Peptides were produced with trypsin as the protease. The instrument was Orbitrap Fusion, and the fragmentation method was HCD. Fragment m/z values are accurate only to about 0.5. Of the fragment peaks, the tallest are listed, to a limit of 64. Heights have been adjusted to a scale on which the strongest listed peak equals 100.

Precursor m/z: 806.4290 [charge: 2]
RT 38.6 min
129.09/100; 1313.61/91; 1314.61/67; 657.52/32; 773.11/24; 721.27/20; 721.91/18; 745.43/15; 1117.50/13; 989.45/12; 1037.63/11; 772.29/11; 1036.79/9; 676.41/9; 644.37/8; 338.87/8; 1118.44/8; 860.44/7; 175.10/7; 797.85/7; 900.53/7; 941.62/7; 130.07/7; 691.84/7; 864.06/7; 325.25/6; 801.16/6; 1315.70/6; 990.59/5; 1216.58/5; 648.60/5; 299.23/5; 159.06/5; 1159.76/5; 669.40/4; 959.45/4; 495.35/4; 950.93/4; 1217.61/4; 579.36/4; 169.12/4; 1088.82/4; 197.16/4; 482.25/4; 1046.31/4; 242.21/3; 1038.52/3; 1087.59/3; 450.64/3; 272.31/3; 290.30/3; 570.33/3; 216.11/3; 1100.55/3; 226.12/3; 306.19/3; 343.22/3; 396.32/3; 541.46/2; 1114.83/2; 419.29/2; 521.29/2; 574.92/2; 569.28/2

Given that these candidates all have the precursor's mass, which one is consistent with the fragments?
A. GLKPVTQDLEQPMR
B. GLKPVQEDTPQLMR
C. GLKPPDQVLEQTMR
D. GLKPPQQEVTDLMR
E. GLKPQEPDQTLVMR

Answer: B

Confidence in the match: confident
Assigned peaks: 175.10 y1; 299.23 b3; 306.19 y2; 396.32 b4; 419.29 y3; 495.35 b5; 644.37 y5; 657.52 y11 2+; 721.27 y12 2+; 745.43 y6; 860.44 y7; 989.45 y8; 990.59 y8 13C; 1037.63 a10; 1100.55 y9-NH3; 1117.50 y9; 1118.44 y9 13C; 1216.58 y10; 1217.61 y10 13C; 1313.61 y11; 1314.61 y11 13C